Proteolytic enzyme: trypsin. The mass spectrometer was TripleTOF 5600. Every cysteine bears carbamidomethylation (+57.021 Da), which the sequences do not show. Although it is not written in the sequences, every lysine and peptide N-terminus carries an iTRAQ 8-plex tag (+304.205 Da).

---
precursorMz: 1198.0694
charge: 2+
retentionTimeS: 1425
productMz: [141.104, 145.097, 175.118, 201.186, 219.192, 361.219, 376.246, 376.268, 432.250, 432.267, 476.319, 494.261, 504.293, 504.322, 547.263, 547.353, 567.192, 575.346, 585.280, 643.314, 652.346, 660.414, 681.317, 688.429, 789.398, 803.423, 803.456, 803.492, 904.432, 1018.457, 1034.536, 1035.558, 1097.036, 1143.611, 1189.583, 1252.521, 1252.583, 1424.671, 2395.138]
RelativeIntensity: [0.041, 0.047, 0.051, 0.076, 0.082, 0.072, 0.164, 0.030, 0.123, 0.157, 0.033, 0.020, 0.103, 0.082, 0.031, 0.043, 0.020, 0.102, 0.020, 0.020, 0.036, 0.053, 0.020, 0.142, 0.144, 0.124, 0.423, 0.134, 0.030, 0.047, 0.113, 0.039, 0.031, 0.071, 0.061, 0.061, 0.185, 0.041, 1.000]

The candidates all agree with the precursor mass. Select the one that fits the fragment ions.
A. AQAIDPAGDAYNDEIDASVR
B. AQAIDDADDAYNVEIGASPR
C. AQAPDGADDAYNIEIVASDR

Best fit: A

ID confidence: 0.99
Peak labels:
175.118  y1
361.219  y3
376.246  b1
432.250  y4
476.319  a2
547.353  a3
575.346  b3
688.429  b4
789.398  y7
803.456  b5
904.432  y8
1143.611  b9
1189.583  precursor-17^2
1252.583  y11